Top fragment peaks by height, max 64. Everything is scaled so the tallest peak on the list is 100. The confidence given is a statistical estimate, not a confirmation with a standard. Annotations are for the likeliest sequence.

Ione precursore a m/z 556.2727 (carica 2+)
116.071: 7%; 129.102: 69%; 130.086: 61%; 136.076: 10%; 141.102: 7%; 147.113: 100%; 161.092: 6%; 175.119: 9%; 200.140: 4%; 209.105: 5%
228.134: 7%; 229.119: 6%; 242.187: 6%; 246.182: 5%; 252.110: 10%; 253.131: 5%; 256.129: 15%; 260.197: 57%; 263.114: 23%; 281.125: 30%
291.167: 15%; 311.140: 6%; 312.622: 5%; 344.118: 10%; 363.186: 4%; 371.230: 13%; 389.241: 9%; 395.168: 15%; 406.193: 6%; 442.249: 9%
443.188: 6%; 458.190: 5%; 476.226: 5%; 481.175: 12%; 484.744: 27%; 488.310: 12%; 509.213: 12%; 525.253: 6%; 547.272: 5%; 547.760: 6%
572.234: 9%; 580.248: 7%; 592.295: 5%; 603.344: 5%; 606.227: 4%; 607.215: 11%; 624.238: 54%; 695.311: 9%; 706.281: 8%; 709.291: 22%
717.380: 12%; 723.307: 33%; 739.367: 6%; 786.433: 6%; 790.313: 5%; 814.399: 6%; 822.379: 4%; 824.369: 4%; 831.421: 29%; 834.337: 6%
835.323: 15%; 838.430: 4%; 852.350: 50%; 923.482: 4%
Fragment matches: a1 at 116.07; y1-H2O at 129.10; y1-NH3 at 130.09; y1 at 147.11; internal-VE at 229.12; y2-H2O at 242.19; internal-HN at 252.11; a2 at 253.13; y2 at 260.20; b2-H2O at 263.11; b2 at 281.13; b5²⁺ at 312.62; internal-NND at 344.12; y3-H2O at 371.23; y3 at 389.24; b3 at 395.17; internal-NNDV at 443.19; internal-NDVE at 458.19; y8-NH3²⁺ at 476.23; y8²⁺ at 484.74; y4 at 488.31; b4 at 509.21; precursor-H2O²⁺ at 547.27; precursor-NH3²⁺ at 547.76; b5-H2O at 606.23; b5-NH3 at 607.22; b5 at 624.24; a6 at 695.31; b6-NH3 at 706.28; y6 at 717.38; b6 at 723.31; y7-NH3 at 814.40; y7 at 831.42; b7-H2O at 834.34; b7-NH3 at 835.32; b7 at 852.35
Suggested sequence: [+42.0106]-THNNDVEIK - secure
Theoretical neutral mass: 1110.5306 Da; Precursor error: +0.3 ppm; Bond coverage: 8 of 8; Source protein: Thymidylate synthase (692978, Q2F5K5); Location: 2-10

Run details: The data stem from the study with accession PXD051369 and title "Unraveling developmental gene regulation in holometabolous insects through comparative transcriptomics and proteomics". The sample analysed here came from Bombyx mori. Sample conditions: material: whole animal; time: egg, freshly laid (white); stage: egg. Proteins were proteolysed with trypsin. Precursors were fragmented using HCD; instrument: Orbitrap Exploris 480.